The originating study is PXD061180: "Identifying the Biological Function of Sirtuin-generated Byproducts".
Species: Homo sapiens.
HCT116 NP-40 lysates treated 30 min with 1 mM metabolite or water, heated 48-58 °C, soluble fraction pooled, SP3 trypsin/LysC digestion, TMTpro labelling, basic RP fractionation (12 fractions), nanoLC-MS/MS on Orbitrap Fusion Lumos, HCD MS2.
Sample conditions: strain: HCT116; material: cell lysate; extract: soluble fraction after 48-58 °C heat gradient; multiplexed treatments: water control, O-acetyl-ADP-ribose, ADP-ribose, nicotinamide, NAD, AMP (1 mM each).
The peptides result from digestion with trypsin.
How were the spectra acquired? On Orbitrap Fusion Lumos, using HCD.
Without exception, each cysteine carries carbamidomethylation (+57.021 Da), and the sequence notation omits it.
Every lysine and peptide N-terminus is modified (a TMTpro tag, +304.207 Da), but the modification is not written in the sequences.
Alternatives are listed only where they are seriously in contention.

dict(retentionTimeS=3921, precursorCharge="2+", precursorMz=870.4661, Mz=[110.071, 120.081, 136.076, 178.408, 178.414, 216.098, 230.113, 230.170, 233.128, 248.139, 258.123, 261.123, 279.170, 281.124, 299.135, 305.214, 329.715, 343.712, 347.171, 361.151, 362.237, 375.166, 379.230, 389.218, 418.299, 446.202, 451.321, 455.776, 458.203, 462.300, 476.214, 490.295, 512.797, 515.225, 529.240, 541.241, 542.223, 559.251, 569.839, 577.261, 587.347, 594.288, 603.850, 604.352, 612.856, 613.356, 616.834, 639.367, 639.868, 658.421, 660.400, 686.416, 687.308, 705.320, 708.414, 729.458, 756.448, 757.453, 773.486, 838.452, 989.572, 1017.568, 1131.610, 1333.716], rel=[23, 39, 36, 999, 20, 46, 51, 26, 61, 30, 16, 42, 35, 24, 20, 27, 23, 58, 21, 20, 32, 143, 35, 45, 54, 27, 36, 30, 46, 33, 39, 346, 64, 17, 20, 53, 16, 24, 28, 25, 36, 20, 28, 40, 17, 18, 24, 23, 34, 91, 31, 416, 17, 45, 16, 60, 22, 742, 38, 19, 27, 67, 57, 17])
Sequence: GQPVAPYNTTQFL 0.99
Molecular formula: C74[13C]7H123N17[15N]2O23
Calculated monoisotopic mass: 1738.9215 Da
Precursor mass error: -2.2 ppm
Intensity explained: 56%
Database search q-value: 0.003
Neutral mass: 1738.918 Da
Specificity: one end was not made by the enzyme
Labelled peaks: [(120.081, "imm. F"), (136.076, "imm. Y"), (216.098, "NT internal"), (230.113, "TQ internal"), (233.128, "PY-CO internal"), (261.123, "PY internal"), (279.170, "y2"), (305.214, "cleaved tag"), (362.237, "b1"), (375.166, "PYN internal"), (389.218, "y3-H2O"), (446.202, "APYN internal"), (462.300, "a2"), (476.214, "PYNT internal"), (490.295, "b2"), (577.261, "PYNTT internal"), (587.347, "b3"), (658.421, "a4"), (686.416, "b4"), (705.320, "PYNTTQ internal"), (729.458, "a5"), (757.453, "b5"), (989.572, "a7"), (1017.568, "b7"), (1131.610, "b8"), (1333.716, "b10")]